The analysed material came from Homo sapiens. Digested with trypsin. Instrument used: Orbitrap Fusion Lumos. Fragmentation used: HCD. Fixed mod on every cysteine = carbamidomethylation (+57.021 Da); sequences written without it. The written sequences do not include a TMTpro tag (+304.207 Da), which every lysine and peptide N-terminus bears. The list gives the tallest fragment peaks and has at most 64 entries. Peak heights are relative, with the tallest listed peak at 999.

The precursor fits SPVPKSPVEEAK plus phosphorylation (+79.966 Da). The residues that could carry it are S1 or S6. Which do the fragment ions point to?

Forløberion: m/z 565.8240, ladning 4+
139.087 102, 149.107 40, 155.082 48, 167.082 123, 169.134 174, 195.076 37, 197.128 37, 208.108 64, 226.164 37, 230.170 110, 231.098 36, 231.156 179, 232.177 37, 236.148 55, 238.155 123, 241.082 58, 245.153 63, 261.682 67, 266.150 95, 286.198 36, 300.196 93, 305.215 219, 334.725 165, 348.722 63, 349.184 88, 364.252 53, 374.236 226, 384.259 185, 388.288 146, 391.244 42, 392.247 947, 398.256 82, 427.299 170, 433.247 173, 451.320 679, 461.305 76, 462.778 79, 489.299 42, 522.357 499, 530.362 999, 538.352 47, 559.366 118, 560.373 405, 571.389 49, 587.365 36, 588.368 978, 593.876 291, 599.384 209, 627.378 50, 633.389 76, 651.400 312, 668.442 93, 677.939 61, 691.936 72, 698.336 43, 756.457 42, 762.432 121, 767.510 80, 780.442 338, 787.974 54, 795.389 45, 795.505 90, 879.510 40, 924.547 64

The signal assigned to b(1) at 392.247, b(5)²⁺ at 559.366 and b(3) at 588.368 is compatible with S6 and not with S1. The position is S6, as in SPVPKS(+79.97)PVEEAK.

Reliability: very high, 99%
Peak labels:
451.320 y(1)
226.164 y(1)²⁺
522.357 y(2)
261.682 y(2)²⁺
651.400 y(3)
780.442 y(4)
879.510 y(5)
392.247 b(1)
489.299 b(2)
588.368 b(3)
559.366 b(5)²⁺
633.389 y(3)-H2O
762.432 y(4)-H2O
787.974 y(9)-H3PO4²⁺
593.876 b(6)-H3PO4²⁺
691.936 b(8)-H3PO4²⁺
756.457 b(9)-H3PO4²⁺
364.252 a(1)
461.305 a(2)
560.373 a(3)
169.134 int. PV-CO
197.128 int. PV
530.362 int. PK
305.215 cleaved tag